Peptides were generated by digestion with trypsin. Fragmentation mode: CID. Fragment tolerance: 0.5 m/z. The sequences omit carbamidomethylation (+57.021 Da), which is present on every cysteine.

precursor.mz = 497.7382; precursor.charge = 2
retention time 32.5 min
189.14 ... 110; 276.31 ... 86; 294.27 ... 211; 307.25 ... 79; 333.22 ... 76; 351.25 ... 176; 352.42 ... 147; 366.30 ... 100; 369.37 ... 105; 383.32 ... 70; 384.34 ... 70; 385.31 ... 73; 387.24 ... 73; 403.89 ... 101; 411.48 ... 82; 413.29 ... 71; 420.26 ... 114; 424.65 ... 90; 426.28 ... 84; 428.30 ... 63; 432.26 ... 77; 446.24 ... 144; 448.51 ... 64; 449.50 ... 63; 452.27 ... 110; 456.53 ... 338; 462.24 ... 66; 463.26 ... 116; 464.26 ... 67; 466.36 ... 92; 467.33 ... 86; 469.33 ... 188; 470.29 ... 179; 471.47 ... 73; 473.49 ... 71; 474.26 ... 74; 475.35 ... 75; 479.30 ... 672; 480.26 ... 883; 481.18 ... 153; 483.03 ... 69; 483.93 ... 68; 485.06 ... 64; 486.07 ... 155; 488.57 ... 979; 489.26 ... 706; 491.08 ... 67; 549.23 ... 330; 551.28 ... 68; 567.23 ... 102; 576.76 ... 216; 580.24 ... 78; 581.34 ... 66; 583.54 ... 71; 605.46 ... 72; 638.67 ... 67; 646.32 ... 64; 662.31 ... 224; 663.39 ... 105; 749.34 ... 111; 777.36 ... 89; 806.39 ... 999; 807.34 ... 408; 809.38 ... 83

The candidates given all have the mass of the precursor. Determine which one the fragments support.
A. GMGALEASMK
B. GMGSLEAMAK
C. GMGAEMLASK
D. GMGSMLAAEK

Option B.

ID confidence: 0.99
Fragment ions: {"y8": 806.39, "precursor-H2O++": 488.57, "y8 isotope": 807.34, "y5": 549.23, "y6": 662.31, "y9++": 469.33, "b5": 446.24, "y4": 420.26, "y7": 749.34, "b2": 189.14, "y6 isotope": 663.39, "y8++": 403.89, "b8": 777.36, "b4": 333.22, "b7": 646.32, "b5-H2O": 428.30}